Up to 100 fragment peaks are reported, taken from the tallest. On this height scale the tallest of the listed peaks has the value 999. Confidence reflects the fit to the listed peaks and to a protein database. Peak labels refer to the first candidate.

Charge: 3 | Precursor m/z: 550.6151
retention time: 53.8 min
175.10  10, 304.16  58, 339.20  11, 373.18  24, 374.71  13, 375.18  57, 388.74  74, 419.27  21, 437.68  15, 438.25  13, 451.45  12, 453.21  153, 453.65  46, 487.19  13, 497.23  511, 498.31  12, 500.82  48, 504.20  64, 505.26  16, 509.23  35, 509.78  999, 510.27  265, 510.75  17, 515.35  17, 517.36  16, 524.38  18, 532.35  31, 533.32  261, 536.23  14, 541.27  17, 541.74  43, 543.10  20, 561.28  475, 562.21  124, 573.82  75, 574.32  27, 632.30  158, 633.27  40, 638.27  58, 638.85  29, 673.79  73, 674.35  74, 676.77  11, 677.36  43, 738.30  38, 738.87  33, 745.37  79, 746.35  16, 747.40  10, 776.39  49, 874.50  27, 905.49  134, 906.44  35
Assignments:
y2 +ER 304.16
y3 +A 375.18
y4 +E 504.20
y5 +G 561.28
y6 +A 632.30
y7 +L 745.37
y7++ 373.18
y8 +E 874.50
b4 677.36
b5 +V 776.39
b6 +E 905.49
b6++ 453.21
b7++ +L 509.78
b9++ +AG 573.82
b11++ +EA 673.79
b12++ +E 738.30
b7-H2O++ 500.82
y4 isotope 505.26
y6 isotope 633.27
y7 isotope 746.35
b6 isotope 906.44
Sequence: [TMTpro]-AGEDVELAGEAER, probability 99%
Modified residues: a TMTpro tag on the N-terminus
Molecular formula: C62[13C]7H113N17[15N]2O27
Theoretical neutral mass: 1648.8229 Da
Precursor mass error: +0.4 ppm
Explained intensity: 59%
Cleavages seen: 9 of 12
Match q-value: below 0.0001
Protein: DNA repair protein RecN (KY5_1680c, A0A291Q588)
Location: 211-223
Measured neutral mass: 1648.823 Da
Residues whose order the peaks leave open: A1-D4

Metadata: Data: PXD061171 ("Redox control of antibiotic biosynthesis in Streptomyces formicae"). Sample origin: Streptomyces formicae. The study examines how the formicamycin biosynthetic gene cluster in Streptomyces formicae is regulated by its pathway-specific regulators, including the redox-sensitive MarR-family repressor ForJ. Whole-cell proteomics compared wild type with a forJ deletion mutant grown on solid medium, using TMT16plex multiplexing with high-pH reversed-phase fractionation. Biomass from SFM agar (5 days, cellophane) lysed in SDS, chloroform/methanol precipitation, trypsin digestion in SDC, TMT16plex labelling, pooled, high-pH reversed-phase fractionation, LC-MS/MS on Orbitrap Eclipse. Experimental condition: material: whole-cell biomass; medium: SFM agar; time: 5 days growth. Cleaved with trypsin. MS instrument: Orbitrap Eclipse | fragmentation: CID. MS2 resolution: low (0.5 m/z tolerance).